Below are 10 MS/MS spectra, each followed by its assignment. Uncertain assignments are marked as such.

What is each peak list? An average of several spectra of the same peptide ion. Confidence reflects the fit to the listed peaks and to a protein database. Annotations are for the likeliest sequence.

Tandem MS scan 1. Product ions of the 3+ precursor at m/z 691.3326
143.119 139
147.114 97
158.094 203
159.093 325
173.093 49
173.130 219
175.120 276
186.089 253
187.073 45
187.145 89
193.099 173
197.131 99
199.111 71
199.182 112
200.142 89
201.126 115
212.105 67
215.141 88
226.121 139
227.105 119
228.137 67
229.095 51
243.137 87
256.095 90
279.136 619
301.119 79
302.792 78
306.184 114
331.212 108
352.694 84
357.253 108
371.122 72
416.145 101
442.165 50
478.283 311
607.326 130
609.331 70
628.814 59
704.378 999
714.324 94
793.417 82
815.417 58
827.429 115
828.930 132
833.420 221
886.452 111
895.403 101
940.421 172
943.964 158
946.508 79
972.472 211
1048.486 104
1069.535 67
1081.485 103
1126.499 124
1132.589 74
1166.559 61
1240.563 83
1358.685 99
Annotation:
158.094  a(2)
159.093  imm(W)
175.120  y(1)
186.089  b(2)
187.073  int. DA
199.111  int. PE-CO
215.141  int. LE-CO
227.105  int. PE
243.137  int. LE
301.119  b(3)
331.212  y(3)
352.694  y(6)++
416.145  b(4)
478.283  y(4)
607.326  y(5)
704.378  y(6)
714.324  b(7)
793.417  y(13)++
815.417  y(7)-H2O
828.930  y(14)++
833.420  y(7)
886.452  y(15)++
940.421  b(9)
943.964  y(16)++
946.508  y(8)
972.472  y(17)++
1126.499  b(10)
1132.589  y(9)
1358.685  y(11)
First choice: (cam)-AGDDAARPEWLEPEFGVR, secure
Modifications: carbamidomethylation on the N-terminus; Matched intensity: 59%

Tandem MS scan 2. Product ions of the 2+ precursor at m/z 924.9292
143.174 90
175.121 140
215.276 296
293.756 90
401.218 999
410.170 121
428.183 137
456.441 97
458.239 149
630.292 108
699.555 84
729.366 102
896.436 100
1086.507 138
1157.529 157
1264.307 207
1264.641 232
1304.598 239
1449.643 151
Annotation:
175.121  y(1)
401.218  y(3)
428.183  b(5)-H2O
630.292  y(5)
729.366  y(6)
1086.507  y(8)
1157.529  y(9)
1304.598  y(10)
First choice: ESGATVFAYH(cam)VNDPER, probable
Modifications: carbamidomethylation on H10; Matched intensity: 56%

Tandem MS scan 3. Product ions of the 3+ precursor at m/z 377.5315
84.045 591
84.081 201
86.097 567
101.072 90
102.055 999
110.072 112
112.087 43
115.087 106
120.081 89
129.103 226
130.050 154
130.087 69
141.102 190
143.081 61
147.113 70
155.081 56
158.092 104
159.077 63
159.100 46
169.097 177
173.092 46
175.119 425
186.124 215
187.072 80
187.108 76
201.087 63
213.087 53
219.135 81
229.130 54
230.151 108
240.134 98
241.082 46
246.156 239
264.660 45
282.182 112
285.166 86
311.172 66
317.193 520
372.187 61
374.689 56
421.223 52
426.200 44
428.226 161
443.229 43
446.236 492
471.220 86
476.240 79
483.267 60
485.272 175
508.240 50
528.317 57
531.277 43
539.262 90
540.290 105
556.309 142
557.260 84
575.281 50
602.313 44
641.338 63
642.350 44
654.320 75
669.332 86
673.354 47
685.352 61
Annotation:
84.045  imm(E-H2O)
84.081  imm(K-NH3)
86.097  imm(L/I)
102.055  imm(E)
112.087  imm(R-NH3)
115.087  int. AA-CO
141.102  b(2)-H2O++
143.081  int. AA
158.092  y(1)-NH3
159.077  int. AD-CO
159.100  y(3)++
173.092  int. AE-CO
175.119  y(1)
187.072  int. AD
201.087  int. AE
229.130  y(2)-NH3
246.156  y(2)
282.182  b(2)-NH3
317.193  y(3)
428.226  y(4)-H2O
446.236  y(4)
485.272  b(4)
528.317  a(5)
556.309  b(5)
575.281  y(5)
685.352  b(6)
First choice: (cam)-IKADAEEAAR, probable or IK(cam)ADAEEAAR, outside chance
Modifications: carbamidomethylation on the N-terminus; Matched intensity: 64%

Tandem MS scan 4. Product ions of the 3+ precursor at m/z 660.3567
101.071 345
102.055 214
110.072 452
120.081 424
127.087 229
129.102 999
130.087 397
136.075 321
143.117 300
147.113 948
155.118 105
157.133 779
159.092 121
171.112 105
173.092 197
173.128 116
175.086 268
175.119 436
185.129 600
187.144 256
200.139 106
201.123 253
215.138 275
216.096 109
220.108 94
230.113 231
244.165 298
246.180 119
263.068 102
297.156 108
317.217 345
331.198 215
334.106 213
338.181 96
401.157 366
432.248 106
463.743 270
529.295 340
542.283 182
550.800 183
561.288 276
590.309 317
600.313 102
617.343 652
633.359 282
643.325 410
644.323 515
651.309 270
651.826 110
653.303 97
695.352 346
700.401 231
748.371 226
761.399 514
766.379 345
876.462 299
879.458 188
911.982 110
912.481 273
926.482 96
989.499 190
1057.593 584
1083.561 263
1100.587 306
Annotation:
101.071  imm(Q)
102.055  imm(E)
110.072  imm(H)
129.102  y(1)-H2O
130.087  y(1)-NH3
147.113  y(1)
157.133  a(2)
185.129  b(2)
246.180  y(2)
317.217  y(3)
338.181  int. SHI
432.248  y(4)
542.283  b(5)
550.800  y(10)++
561.288  y(5)
643.325  y(6)-NH3
748.371  b(7)-H2O
761.399  y(7)
766.379  b(7)
879.458  b(8)
1083.561  y(10)-NH3
1100.587  y(10)
First choice: LATQQSHIPAK(carb)TVEDAVK, secure
Modifications: carbamylation on K11; Matched intensity: 45%

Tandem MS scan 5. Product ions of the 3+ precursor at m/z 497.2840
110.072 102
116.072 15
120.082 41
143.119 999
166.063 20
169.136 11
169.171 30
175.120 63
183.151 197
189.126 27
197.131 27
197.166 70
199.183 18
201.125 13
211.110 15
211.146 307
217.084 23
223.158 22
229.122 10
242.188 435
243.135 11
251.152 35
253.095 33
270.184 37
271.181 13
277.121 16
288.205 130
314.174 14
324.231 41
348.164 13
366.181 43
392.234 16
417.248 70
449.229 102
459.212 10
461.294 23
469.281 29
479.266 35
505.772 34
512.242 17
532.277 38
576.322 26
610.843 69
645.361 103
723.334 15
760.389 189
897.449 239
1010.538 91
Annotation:
110.072  imm(H)
143.119  a(1)
169.136  int. VP-CO
175.120  y(1)
183.151  int. PL-CO
197.131  int. VP
201.125  int. DI-CO
211.146  int. PL
223.158  int. IH-CO
229.122  int. DI
242.188  a(2)
243.135  int. EL
251.152  int. IH
253.095  int. HD
270.184  b(2)
271.181  y(2)-NH3
288.205  y(2)
324.231  int. PLI
366.181  int. IHD
417.248  y(3)
449.229  y(7)++
461.294  int. PLIH
479.266  int. LIHD
505.772  y(8)++
532.277  y(4)
576.322  int. PLIHD
610.843  y(10)++
645.361  y(5)
760.389  y(6)
897.449  y(7)
1010.538  y(8)
First choice: (cam)-IVPLIHDIDELR, secure
Modifications: carbamidomethylation on the N-terminus; Matched intensity: 90%

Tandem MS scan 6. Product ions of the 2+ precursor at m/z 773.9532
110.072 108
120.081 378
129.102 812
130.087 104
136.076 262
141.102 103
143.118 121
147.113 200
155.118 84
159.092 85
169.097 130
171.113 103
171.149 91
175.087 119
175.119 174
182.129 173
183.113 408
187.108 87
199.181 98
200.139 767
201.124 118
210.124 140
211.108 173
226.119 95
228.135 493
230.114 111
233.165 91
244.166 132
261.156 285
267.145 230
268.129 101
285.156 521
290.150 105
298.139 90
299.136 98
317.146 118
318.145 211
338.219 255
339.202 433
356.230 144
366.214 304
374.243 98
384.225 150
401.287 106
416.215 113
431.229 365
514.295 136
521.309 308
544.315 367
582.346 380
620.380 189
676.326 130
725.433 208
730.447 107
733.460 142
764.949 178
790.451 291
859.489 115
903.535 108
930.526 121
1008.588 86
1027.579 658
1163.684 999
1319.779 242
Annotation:
120.081  imm(F)
129.102  y(1)-H2O
130.087  y(1)-NH3
136.076  imm(Y)
147.113  y(1)
200.139  a(2)
210.124  b(2)-H2O
211.108  b(2)-NH3
228.135  b(2)
261.156  y(2)
267.145  b(3)-H2O
268.129  b(3)-NH3
285.156  b(3)
290.150  int. PY(cam)-CO
318.145  int. PY(cam)
356.230  y(3)-H2O
366.214  b(4)-H2O
374.243  y(3)
384.225  b(4)
431.229  int. PY(cam)I
521.309  y(4)
544.315  int. PY(cam)II
582.346  y(9)++
620.380  y(5)
733.460  y(6)
764.949  precursor-H2O++
790.451  int. PY(cam)IIVF
1008.588  b(9)-H2O
1163.684  y(9)
1319.779  y(11)
First choice: QVGVPY(cam)IIVFLNK, secure
Modifications: carbamidomethylation on Y6; Matched intensity: 63%

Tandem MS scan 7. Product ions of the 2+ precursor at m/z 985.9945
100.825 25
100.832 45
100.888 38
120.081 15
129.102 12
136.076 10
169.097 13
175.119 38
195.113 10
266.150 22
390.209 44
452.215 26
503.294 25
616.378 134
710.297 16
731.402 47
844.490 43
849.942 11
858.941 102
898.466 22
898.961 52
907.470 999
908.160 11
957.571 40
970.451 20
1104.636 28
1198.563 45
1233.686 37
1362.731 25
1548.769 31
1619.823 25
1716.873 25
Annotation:
120.081  imm(F)
169.097  int. PA
175.119  y(1)
195.113  int. PP
266.150  int. PPA
390.209  y(3)
452.215  int. PPAGE
503.294  y(4)
616.378  y(5)
731.402  y(6)
844.490  y(7)
849.942  y(15)-H2O++
858.941  y(15)++
898.466  y(16)-H2O++
898.961  y(16)-NH3++
907.470  y(16)++
957.571  y(8)
1104.636  y(9)
1233.686  y(10)
1362.731  y(11)
1548.769  y(13)
1619.823  y(14)
1716.873  y(15)
First choice: (carb)-NPPAGEEEFLLDLLTNR, secure
Modifications: carbamylation on the N-terminus; Matched intensity: 89%

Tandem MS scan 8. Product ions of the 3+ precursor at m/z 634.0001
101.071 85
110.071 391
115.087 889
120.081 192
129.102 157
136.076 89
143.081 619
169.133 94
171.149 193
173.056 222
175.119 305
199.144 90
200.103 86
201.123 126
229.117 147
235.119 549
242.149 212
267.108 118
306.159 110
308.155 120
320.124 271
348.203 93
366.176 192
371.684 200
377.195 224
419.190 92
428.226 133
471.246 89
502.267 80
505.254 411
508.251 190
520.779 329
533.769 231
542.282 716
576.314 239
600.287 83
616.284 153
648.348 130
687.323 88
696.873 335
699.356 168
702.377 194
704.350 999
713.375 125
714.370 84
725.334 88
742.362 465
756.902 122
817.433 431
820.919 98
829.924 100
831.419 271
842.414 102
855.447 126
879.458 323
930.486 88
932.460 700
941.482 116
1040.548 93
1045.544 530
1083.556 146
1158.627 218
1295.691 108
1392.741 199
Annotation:
101.071  imm(Q)
110.071  imm(H)
115.087  a(1)
143.081  b(1)
175.119  y(1)
200.103  int. AQ
201.123  int. VE-CO
229.117  int. VE
235.119  int. HP
242.149  b(2)
267.108  int. EH
306.159  y(2)
348.203  int. PHI
366.176  int. VEH
371.684  b(6)++
377.195  y(3)
428.226  b(7)++
505.254  y(4)
508.251  b(4)
542.282  b(9)++
576.314  int. PHILD
616.284  y(5)-NH3
648.348  y(11)++
687.323  y(6)-NH3
696.873  y(12)++
704.350  y(6)
714.370  a(6)
742.362  b(6)
817.433  y(7)
820.919  y(14)-H2O++
829.924  y(14)++
855.447  b(7)
879.458  y(15)++
932.460  y(8)
1045.544  y(9)
1083.556  b(9)
1158.627  y(10)
1295.691  y(11)
1392.741  y(12)
First choice: (carb)-VVEHPHILDIAQQAMR, secure
Modifications: carbamylation on the N-terminus; Matched intensity: 75%

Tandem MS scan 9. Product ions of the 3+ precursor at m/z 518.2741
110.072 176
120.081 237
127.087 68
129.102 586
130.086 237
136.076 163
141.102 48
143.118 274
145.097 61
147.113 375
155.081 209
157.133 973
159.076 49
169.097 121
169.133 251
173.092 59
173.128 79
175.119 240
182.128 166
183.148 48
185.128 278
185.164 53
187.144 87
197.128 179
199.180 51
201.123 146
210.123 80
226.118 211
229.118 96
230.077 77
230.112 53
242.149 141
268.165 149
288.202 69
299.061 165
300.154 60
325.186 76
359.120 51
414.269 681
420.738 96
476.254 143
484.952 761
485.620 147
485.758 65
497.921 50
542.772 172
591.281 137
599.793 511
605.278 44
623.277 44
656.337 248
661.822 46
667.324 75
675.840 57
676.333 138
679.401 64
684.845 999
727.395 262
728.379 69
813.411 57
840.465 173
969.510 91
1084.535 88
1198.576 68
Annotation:
110.072  imm(H)
157.133  a(2)
175.119  y(1)
185.128  b(2)
230.077  int. ND
242.149  b(3)
288.202  y(2)
359.120  int. NDE
420.738  y(7)++
476.254  y(8)-H2O++
542.772  y(9)++
591.281  y(10)-NH3++
599.793  y(10)++
675.840  y(12)-H2O++
676.333  y(12)-NH3++
684.845  y(12)++
840.465  y(7)
969.510  y(8)
1084.535  y(9)
1198.576  y(10)
First choice: ALGLNDELAHSS(cam)IR, secure
Modifications: carbamidomethylation on S12; Matched intensity: 40%

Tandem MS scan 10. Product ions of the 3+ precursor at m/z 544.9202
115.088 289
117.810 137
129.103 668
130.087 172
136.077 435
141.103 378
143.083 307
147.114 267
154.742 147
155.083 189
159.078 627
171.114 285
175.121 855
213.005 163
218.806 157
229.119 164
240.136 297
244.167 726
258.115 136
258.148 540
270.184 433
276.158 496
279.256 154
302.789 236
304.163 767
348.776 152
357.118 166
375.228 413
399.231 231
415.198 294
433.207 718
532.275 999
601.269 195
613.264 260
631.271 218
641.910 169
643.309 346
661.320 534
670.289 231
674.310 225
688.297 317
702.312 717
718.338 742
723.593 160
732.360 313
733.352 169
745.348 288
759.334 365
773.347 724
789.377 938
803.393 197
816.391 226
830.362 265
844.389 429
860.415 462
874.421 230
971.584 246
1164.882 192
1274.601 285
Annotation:
175.121  y(1)
304.163  y(2)
415.198  y(3)-H2O
433.207  y(3)
532.275  y(4)
601.269  b(4)
643.309  y(5)-H2O
661.320  y(5)
670.289  b(5)-H2O
688.297  b(5)
732.360  y(6)
733.352  y(6) isotope
759.334  b(6)
803.393  y(7)
830.362  b(7)
874.421  y(8)
First choice: (cam)-REEESAAAAEVEER, uncertain or REEESAAAAE(cam)VEER, outside chance or REEE(cam)SAAAAEVEER, outside chance

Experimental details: The sample comes from Escherichia coli. MS2 fragmentation method: HCD.